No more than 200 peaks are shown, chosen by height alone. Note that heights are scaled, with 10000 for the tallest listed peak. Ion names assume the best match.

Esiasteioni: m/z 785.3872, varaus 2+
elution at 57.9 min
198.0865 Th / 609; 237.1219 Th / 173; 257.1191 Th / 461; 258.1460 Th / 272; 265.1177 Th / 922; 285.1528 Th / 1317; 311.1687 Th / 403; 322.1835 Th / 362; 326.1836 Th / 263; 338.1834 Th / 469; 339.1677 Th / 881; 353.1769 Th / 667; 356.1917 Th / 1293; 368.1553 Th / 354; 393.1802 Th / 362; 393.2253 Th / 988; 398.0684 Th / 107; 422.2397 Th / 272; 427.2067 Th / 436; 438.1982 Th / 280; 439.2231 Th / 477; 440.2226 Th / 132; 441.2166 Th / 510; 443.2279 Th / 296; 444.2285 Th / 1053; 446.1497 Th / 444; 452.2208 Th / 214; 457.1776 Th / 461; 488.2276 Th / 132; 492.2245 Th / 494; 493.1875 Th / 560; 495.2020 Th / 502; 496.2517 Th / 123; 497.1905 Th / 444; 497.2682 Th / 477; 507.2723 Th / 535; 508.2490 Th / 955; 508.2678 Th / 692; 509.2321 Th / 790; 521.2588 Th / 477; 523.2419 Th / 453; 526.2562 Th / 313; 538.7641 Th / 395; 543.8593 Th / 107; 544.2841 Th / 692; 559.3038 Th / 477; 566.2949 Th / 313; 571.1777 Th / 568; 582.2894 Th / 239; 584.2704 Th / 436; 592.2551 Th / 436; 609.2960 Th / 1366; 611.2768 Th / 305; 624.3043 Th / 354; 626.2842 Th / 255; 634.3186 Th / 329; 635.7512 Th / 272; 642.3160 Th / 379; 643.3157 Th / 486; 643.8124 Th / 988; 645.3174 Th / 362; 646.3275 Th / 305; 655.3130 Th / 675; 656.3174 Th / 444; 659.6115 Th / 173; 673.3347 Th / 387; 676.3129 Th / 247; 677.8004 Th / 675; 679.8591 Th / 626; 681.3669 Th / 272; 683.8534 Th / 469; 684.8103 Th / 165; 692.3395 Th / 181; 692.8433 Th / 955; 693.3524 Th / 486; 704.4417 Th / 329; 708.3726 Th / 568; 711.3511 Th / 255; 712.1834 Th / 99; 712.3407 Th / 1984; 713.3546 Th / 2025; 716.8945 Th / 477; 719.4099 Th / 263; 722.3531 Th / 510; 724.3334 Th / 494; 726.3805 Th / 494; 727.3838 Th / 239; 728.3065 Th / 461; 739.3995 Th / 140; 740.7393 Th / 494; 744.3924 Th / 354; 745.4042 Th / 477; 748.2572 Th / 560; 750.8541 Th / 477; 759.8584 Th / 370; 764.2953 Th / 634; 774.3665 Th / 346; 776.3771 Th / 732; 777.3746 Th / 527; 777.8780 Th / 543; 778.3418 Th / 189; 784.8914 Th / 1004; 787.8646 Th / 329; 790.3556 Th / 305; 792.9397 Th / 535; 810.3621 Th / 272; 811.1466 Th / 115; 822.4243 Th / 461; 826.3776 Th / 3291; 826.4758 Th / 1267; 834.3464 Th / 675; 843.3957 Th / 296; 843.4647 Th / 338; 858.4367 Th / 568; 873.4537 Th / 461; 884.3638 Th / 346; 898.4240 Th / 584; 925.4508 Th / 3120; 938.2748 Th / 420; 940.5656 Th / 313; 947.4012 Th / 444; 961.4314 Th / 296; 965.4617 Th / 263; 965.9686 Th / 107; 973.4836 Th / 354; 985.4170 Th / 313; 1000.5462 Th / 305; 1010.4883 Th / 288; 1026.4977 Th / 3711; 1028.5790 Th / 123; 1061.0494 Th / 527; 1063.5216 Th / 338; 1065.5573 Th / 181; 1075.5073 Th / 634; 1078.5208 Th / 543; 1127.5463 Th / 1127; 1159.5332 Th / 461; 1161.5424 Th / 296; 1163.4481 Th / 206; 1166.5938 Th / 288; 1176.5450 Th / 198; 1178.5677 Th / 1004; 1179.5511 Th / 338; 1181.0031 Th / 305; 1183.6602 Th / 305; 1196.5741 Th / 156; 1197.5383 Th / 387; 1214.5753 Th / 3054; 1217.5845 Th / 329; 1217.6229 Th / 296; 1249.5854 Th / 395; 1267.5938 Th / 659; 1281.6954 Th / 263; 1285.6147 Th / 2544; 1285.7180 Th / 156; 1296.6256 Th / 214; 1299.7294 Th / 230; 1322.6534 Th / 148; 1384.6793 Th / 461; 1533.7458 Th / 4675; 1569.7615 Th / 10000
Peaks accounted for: 322.18 = y2, 393.23 = y3, 508.25 = y4, 655.31 = y5, 712.34 = y6, 826.38 = y7, 925.45 = y8, 1026.50 = y9, 1127.55 = y10, 1214.58 = y11, 1285.61 = y12, 643.32 = y12^2, 1384.68 = y13, 692.84 = y13^2, 285.15 = b3, 356.19 = b4, 443.23 = b5, 645.32 = b7, 744.39 = b8, 858.44 = b9, 1196.57 = y11-H2O, 1197.54 = y11-NH3, 1267.59 = y12-H2O, 338.18 = b4-H2O, 339.17 = b4-NH3, 526.26 = b6-H2O, 726.38 = b8-H2O, 898.42 = b10-NH3, 1159.53 = b12-H2O, 776.38 = p-H2O^2, 1569.76 = p, 258.15 = internal VAS, 656.32 = y5 iso1, 727.38 = b8-H2O iso1
Suggested sequence: GQVASTTVNGFDAFR (prob. 99%)
Modified residues: none
Formula: C68H104N20O23
Error: +1.0 ppm
Backbone bonds with an ion: 12 of 14
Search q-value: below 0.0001
Measured neutral mass: 1568.760 Da

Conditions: The sample was taken from Flavobacterium johnsoniae. Proteins were cut into peptides with trypsin. Analysis was carried out on timsTOF Pro.